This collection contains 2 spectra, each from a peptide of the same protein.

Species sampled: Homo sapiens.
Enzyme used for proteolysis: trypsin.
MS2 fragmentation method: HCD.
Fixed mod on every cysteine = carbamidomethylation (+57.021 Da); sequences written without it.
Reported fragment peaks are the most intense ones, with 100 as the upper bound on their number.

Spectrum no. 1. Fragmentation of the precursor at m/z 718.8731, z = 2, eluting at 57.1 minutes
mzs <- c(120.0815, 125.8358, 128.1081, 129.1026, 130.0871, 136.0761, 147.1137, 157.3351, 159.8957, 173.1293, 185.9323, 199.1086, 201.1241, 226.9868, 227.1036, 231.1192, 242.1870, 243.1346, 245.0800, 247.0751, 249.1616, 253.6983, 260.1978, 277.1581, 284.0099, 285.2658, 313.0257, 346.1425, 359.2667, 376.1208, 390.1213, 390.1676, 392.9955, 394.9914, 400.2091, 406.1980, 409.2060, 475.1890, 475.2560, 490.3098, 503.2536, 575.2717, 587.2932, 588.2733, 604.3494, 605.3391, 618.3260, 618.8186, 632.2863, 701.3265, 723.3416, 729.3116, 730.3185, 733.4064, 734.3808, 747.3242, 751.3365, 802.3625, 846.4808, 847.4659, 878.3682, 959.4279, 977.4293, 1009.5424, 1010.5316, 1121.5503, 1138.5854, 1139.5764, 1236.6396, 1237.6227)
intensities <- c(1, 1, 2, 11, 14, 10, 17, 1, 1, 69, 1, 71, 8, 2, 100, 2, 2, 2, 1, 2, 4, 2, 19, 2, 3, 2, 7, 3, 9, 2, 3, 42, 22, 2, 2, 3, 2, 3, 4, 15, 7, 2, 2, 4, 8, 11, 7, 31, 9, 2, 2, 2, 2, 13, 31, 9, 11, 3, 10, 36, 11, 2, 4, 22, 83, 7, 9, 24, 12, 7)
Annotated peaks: y1+ +K (147.1137), y2+ +I (260.1978), y3+ +V (359.2667), y4+ +M (490.3098), y5+ +N[Deamidated] (605.3391), y6+ +E (734.3808), y7+ +L (847.4659), y8+ +Y (1010.5316), y9+ +E (1139.5764), y10+ +P (1236.6396), y10++ (618.8186), b2+ +SL (201.1241), y1-H2O+ (129.1026), y1-NH3+ (130.0871), y2-H2O+ (242.1870), y9-H2O+ (1121.5503), b4-H2O+ (409.2060), a2+ (173.1293), internal PE-CO (199.1086), internal PE (227.1036), internal MV (231.1192), internal LE (243.1346), internal EN[Deamidated] (245.0800), internal N[Deamidated]M (247.0751), internal YL-CO (249.1616), internal YL (277.1581), internal EN[Deamidated]M (376.1208), internal PEY (390.1676), internal EYL (406.1980), internal EN[Deamidated]MV (475.1890), internal LPEY (503.2536), internal PEYLEN[Deamidated] (747.3242), imm Y (136.0761)
Plausible peptides:
- SLPEYLEN[Deamidated]MVIK	very strong

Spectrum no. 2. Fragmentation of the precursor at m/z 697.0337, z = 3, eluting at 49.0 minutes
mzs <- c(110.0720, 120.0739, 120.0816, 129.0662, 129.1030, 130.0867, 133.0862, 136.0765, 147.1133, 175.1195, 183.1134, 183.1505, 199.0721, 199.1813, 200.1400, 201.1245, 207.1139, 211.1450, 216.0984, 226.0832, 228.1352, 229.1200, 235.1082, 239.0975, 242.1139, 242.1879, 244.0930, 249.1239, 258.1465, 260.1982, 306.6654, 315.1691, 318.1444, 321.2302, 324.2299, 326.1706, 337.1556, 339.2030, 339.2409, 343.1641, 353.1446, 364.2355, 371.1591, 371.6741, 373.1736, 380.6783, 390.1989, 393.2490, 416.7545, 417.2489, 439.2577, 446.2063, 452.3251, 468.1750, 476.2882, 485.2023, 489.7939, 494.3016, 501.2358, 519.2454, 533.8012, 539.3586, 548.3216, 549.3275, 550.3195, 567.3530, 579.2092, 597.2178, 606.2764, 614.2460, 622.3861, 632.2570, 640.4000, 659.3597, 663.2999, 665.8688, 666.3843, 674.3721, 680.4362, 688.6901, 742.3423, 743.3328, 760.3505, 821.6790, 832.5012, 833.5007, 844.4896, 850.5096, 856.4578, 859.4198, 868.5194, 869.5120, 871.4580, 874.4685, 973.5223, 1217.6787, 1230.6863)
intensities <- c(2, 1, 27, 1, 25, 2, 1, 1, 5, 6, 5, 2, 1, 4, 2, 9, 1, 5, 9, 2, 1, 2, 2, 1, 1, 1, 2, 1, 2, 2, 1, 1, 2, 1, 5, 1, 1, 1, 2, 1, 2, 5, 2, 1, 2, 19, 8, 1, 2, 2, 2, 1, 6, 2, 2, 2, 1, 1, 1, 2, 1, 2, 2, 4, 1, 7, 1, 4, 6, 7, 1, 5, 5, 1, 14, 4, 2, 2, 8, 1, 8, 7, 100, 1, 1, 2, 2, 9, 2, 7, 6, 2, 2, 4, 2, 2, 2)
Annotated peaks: y1+ +K (147.1133), y3+ +NE (390.1989), y4+ +E (519.2454), y5+ +S (606.2764), y6+ +G (663.2999), y7+ +P (760.3505), y7++ (380.6783), y8+ +V (859.4198), b2+ +N[Deamidated]I (229.1200), b5+ +KPL (567.3530), b6+ +L (680.4362), b8+ +ST (868.5194), b11+ +FSQ (1230.6863), y1-H2O+ (129.1030), y1-NH3+ (130.0867), y2-H2O+ (258.1465), y3-NH3+ (373.1736), y4-H2O+ (501.2358), y7-H2O+ (742.3423), y7-NH3+ (743.3328), y7-H2O++ (371.6741), b3-H2O+ (339.2030), b5-NH3+ (550.3195), b8-H2O+ (850.5096), a2+ (201.1245), a5+ (539.3586), internal PL-CO (183.1505), internal QV-CO (200.1400), internal FS-CO (207.1139), internal PL (211.1450), internal SQ (216.0984), internal EN-H2O (226.0832), internal QV (228.1352), internal FS (235.1082), internal PGS (242.1139), internal IK (242.1879), internal EN (244.0930), internal TF (249.1239), internal SQV (315.1691), internal PLL (324.2299), internal IKP (339.2409), internal PGSE (371.1591), internal IKPL (452.3251), internal PGSEN (485.2023), internal PGSENE (614.2460), imm F (120.0816)
Plausible peptides:
- N[Deamidated]IKPLLSTFSQVPGSENEK	very strong

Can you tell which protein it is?
THO complex subunit 1 (THOC1, Q96FV9).

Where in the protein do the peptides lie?
NIKPLLSTFSQVPGSENEK (29-47), SLPEYLENMVIK (517-528).

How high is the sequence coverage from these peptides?
A total of 31 of 657 residues (5%).